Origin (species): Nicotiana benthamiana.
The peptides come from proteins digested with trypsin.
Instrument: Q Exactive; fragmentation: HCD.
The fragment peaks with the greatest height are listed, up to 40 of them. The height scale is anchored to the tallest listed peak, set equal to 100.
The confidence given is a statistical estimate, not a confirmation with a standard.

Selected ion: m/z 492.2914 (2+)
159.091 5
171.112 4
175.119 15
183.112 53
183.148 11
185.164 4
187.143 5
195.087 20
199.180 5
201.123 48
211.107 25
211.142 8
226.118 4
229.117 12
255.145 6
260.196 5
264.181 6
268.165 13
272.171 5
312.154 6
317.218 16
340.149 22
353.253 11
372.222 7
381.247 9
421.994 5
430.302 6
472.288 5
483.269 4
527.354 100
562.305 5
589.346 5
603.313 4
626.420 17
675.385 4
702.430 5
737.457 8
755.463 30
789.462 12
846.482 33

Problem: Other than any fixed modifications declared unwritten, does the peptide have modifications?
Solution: No, none to report.

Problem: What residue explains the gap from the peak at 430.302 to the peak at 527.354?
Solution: The spacing comes out at 97.052. That corresponds to proline (P), residue mass 97.053.

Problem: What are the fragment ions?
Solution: 260.196 is y2 +LK, 317.218 is y3 +G, 430.302 is y4 +L, 527.354 is y5 +P, 264.181 is y5^2+, 626.420 is y6 +V, 755.463 is y7 +E, 229.117 is b2 +EV, 737.457 is y7-H2O, 211.107 is b2-H2O, 340.149 is b3-H2O, 201.123 is a2, 171.112 is int(LG), 183.148 is int(PL-CO), 211.142 is int(PL), 268.165 is int(PLG), 381.247 is int(PLGL)

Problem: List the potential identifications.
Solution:
  EVEVPLGLK (0.99)
Likely co-fragmented peptide: HGSLGFLPR/2 at m/z 492.28, with 175.119 is y1, 195.087 is b2, 272.171 is y2, 589.346 is y5, 702.430 is y6, 789.462 is y7, 846.482 is y8